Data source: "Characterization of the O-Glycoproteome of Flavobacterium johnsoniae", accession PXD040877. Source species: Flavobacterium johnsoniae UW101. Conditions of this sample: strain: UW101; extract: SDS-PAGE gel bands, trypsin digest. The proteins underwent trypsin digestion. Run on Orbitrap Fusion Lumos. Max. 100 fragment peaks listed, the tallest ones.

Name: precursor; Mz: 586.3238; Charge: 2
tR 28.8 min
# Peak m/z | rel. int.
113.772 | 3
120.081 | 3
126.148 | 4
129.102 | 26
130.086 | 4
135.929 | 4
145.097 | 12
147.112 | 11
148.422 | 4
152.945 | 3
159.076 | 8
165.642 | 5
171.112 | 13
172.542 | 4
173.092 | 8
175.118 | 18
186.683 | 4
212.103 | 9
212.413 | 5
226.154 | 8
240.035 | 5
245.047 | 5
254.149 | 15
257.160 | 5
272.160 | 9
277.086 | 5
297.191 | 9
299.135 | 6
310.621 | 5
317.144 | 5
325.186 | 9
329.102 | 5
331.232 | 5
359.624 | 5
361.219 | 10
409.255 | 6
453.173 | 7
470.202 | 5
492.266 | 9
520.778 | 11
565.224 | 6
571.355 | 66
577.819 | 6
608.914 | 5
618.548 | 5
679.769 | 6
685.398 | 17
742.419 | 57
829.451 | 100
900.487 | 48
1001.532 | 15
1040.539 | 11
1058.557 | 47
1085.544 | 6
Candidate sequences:
- IGTASGNPISVR (0.99)
Molecular formula: C49H86N16O17 | Calculated monoisotopic mass: 1170.6357 Da | Mass error: -2.2 ppm | Intensity explained: 73% | Bonds covered: 9 of 11 | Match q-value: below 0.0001 | Residues the ladder does not order: P8-I9, S10-V11
Explained peaks:
m/z 175.118: y_1
m/z 361.219: y_3
m/z 571.355: y_5
m/z 685.398: y_6
m/z 742.419: y_7
m/z 829.451: y_8
m/z 900.487: y_9
m/z 1001.532: y_10
m/z 1058.557: y_11
m/z 171.112: b_2
m/z 272.160: b_3
m/z 257.160: y_2-NH3
m/z 492.266: y_10-H2O++
m/z 1040.539: y_11-H2O
m/z 520.778: y_11-H2O++
m/z 254.149: b_3-H2O
m/z 325.186: b_4-H2O
m/z 145.097: internal TA-CO
m/z 159.076: internal GT
m/z 173.092: internal TA
m/z 212.103: internal NP
m/z 317.144: internal GTAS